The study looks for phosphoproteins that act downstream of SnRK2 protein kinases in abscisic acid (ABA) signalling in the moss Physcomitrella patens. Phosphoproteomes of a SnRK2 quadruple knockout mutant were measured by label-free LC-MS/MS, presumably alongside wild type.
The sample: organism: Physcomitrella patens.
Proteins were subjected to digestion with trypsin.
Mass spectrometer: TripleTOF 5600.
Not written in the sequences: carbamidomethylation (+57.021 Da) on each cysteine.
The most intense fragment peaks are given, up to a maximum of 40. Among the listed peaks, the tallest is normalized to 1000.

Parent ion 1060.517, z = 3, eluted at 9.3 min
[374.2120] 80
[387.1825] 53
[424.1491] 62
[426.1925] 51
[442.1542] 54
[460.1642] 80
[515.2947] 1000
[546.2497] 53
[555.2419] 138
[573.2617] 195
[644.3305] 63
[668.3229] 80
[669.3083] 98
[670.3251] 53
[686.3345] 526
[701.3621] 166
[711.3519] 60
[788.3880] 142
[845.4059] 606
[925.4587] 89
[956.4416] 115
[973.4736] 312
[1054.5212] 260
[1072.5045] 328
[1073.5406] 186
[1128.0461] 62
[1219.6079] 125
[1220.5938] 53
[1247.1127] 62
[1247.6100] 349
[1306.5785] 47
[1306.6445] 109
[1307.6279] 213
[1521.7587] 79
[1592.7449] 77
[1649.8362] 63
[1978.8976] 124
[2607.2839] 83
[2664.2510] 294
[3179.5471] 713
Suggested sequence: EENSILPAAM(ox)PQ(deam)VFESISFVQGSGEPGSVR 30% or EENSILPAAM(ox)PQVFESISFVQGSGEPGSVR as its M+1 isotope 20% or EENSILPAAM(ox)PQVFESISFVQ(deam)GSGEPGSVR 5%
Neutral mass: 3178.529 Da
Identified fragments, assuming the first: y5 515.2947, y6 644.3305, y7 701.3621, y8 788.3880, y9 845.4059, y10 973.4736, y12 1219.6079, y13 1306.6445, y20++ 1054.5212, y21++ 1128.0461, y24++ 1247.6100, y25 2607.2839, b4 460.1642, b5 573.2617, b6 686.3345, b9 925.4587, b10 1072.5045, y10-NH3 956.4416, b4-H2O 442.1542, b5-H2O 555.2419, b6-H2O 668.3229, b6-NH3 669.3083, parent 3179.5471